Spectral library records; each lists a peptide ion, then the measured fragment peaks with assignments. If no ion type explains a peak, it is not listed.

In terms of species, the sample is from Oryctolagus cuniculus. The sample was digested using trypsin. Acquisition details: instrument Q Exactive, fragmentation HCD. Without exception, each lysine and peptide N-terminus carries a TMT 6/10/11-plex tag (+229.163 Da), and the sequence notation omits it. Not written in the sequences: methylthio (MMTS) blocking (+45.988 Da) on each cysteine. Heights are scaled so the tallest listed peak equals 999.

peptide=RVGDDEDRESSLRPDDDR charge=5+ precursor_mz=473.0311
ion at 102.055, 205 (E immonium)
ion at 112.087, 378 (R-NH3 immonium)
ion at 158.092, 105 (y(1)-NH3)
ion at 175.119, 693 (y(1))
ion at 193.639, 178 (b(1)^2)
ion at 230.169, 138 (tag ion)
ion at 273.118, 100 (y(2)-NH3)
ion at 290.146, 999 (y(2))
ion at 309.130, 93 (y(5)^2)
ion at 329.197, 346 (b(4)^2)
ion at 386.710, 751 (b(5)^2)
ion at 391.531, 228 (b(8)^3)
ion at 405.173, 239 (y(3))
ion at 451.232, 208 (b(6)^2)
ion at 487.560, 189 (y(12)^3)
ion at 508.745, 289 (b(7)^2)
ion at 530.754, 115 (y(9)^2)
ion at 568.919, 152 (y(14)^3)
ion at 578.284, 124 (b(8)-NH3^2)
ion at 586.269, 90 (y(10)-H2O^2)
ion at 586.772, 90 (y(10)-H2O^2+i)
ion at 617.252, 303 (y(5))
Posterior probability: 99%

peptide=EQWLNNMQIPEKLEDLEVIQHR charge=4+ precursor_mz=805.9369
ion at 101.071, 137 (Q immonium)
ion at 104.053, 297 (M immonium)
ion at 110.071, 165 (H immonium)
ion at 159.091, 170 (W immonium)
ion at 175.119, 322 (y(1))
ion at 229.093, 168 (internal NN)
ion at 230.170, 256 (tag ion)
ion at 260.105, 68 (internal MQ)
ion at 266.124, 50 (internal QH)
ion at 295.151, 76 (y(2)-NH3)
ion at 312.176, 83 (y(2))
ion at 342.177, 64 (internal LNN)
ion at 359.211, 100 (b(1))
ion at 440.236, 95 (y(3))
ion at 487.271, 412 (b(2))
ion at 553.320, 134 (y(4))
ion at 645.356, 116 (a(3))
ion at 652.386, 93 (y(5))
ion at 673.348, 497 (b(3))
ion at 697.443, 84 (internal IPEK)
ion at 786.436, 414 (b(4))
ion at 894.511, 203 (y(7))
ion at 900.477, 266 (b(5))
ion at 918.013, 999 (y(13)^2)
ion at 941.512, 126 (internal PEKLED)
ion at 974.553, 203 (y(14)^2)
ion at 997.484, 65 (b(6)-NH3)
ion at 1009.540, 64 (y(8))
ion at 1014.518, 255 (b(6))
ion at 1030.063, 99 (y(15)-NH3^2)
ion at 1038.581, 108 (y(15)^2)
Posterior probability: 99%